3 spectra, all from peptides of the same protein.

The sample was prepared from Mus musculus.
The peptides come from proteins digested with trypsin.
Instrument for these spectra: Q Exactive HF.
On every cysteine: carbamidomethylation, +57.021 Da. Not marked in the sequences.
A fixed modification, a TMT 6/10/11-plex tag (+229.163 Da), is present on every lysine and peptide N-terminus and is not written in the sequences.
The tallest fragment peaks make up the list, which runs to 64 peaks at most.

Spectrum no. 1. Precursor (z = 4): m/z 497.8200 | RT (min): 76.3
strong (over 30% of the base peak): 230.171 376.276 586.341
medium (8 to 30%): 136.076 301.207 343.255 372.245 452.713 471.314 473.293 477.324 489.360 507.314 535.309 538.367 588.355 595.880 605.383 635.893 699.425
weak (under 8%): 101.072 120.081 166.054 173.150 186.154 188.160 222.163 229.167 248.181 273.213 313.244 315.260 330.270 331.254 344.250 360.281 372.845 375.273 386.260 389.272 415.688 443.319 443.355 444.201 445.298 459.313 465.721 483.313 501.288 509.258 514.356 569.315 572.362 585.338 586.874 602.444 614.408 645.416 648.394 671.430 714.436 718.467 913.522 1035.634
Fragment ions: 376.276: y1 +K, 477.324: y2 +T, 605.383: y3 +Q, 718.467: y4 +L, 538.367: y5++ +K, 595.880: y6++ +D, 645.416: y7++ +V, 343.255: b1 +L, 471.314: b2 +Q, 586.341: b3 +D, 699.425: b4 +L, 913.522: b6 +VD, 635.893: b7++ +K, 459.313: y2-H2O, 588.355: y3-NH3, 586.874: y6-H2O++, 569.315: b3-NH3, 315.260: a1, 443.319: a2, 671.430: a4, 445.298: internal DK-CO, 473.293: internal DK, 572.362: internal VDK, 714.436: internal DKLQ, 101.072: imm. Q, 230.171: tag ion
Proposed peptide: LQDLVDKLQTK (prob. 0.90)

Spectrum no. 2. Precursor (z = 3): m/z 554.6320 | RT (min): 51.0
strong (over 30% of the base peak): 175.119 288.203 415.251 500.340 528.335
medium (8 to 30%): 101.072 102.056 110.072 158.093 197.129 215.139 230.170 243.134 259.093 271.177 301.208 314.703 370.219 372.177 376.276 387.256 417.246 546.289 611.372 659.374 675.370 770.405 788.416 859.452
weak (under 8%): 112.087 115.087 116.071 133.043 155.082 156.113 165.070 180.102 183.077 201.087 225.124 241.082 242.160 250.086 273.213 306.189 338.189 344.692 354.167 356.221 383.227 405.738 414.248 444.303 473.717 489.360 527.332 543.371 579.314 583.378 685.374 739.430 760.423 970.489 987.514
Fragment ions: 175.119: y1 +R, 288.203: y2 +L, 417.246: y3 +E, 546.289: y4 +E, 659.374: y5 +I, 788.416: y6 +E, 859.452: y7 +A, 987.514: y8 +Q, 301.208: b1 +A, 415.251: b2 +N, 528.335: b3 +L, 675.370: b4 +M[+15.9949], 158.093: y1-NH3, 271.177: y2-NH3, 770.405: y6-H2O, 970.489: y8-NH3, 611.372: b4-CH4SO, 739.430: b5-CH4SO, 273.213: a1, 387.256: a2, 500.340: a3, 183.077: internal AE-H2O, 201.087: internal AE, 215.139: internal EI-CO, 225.124: internal EI-H2O, 241.082: internal EE-H2O, 243.134: internal EI, 259.093: internal EE, 354.167: internal EIE-H2O, 372.177: internal EIE, 101.072: imm. Q, 102.056: imm. E, 112.087: imm. R-NH3, 230.170: tag ion
Proposed peptide: ANLM[+15.9949]QAEIEELR (prob. 0.99)

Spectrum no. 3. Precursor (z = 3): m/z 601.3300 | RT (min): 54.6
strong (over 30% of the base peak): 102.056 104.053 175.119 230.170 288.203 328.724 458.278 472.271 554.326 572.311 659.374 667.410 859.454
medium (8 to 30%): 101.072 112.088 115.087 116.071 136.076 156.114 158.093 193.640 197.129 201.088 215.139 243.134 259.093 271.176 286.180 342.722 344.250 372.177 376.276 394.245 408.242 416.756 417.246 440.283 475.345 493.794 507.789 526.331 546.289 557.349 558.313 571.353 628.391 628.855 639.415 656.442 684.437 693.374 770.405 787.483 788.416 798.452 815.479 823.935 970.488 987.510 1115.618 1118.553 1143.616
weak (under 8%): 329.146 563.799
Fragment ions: 175.119: y1 +R, 288.203: y2 +L, 417.246: y3 +E, 546.289: y4 +E, 659.374: y5 +I, 788.416: y6 +E, 859.454: y7 +A, 987.510: y8 +Q, 1118.553: y9 +M, 193.640: b1++ +R, 571.353: b3 +AN, 286.180: b3++, 684.437: b4 +L, 342.722: b4++, 815.479: b5 +M, 408.242: b5++, 472.271: b6++ +Q, 507.789: b7++ +A, 1143.616: b8 +E, 572.311: b8++, 628.855: b9++ +I, 693.374: b10++ +E, 158.093: y1-NH3, 271.176: y2-NH3, 770.405: y6-H2O, 970.488: y8-NH3, 440.283: b2-NH3, 554.326: b3-NH3, 667.410: b4-NH3, 798.452: b5-NH3, 563.799: b8-NH3++, 656.442: a4, 787.483: a5, 1115.618: a8, 201.088: internal AE, 215.139: internal EI-CO, 243.134: internal EI, 259.093: internal EE, 329.146: internal QAE, 372.177: internal EIE, 101.072: imm. Q, 102.056: imm. E, 104.053: imm. M, 112.088: imm. R-NH3, 230.170: tag ion
Proposed peptide: RANLMQAEIEELR (prob. 0.90)

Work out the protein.
Myosin-4 (Myh4, Q5SX39).